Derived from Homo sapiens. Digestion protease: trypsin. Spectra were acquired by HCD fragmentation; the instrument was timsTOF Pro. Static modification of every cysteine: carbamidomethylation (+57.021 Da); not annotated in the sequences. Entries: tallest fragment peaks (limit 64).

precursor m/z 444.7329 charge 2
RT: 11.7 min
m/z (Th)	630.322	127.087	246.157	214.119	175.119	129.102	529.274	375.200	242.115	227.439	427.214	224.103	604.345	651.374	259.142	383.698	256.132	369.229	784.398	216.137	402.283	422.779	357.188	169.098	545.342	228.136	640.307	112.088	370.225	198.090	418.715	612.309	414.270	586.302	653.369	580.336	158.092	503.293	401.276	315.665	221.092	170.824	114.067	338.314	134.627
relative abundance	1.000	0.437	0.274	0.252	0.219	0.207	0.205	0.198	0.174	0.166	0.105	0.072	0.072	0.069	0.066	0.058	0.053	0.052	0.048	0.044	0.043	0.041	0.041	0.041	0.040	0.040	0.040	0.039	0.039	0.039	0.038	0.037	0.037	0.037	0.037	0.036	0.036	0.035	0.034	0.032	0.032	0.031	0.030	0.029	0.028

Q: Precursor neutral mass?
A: 887.451 Da, obtained as 2 × (m/z − 1.00728).

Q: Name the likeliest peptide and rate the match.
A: KSSNPEAR
Est. probability: 98%

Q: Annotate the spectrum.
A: 175.119 is y1+ | 246.157 is y2+ | 375.200 is y3+ | 586.302 is y5+ | 216.137 is b2+ | 158.092 is y1-NH3+ | 357.188 is y3-H2O+ | 112.088 is Imm-R-NH3

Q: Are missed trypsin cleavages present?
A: The peptide has 1, after K1.

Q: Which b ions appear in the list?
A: b2.

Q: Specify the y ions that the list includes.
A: y1, y2, y3 and y5.

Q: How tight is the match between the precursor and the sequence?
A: The theoretical value, m/z 444.7303, yields a relative error of +5.8 ppm.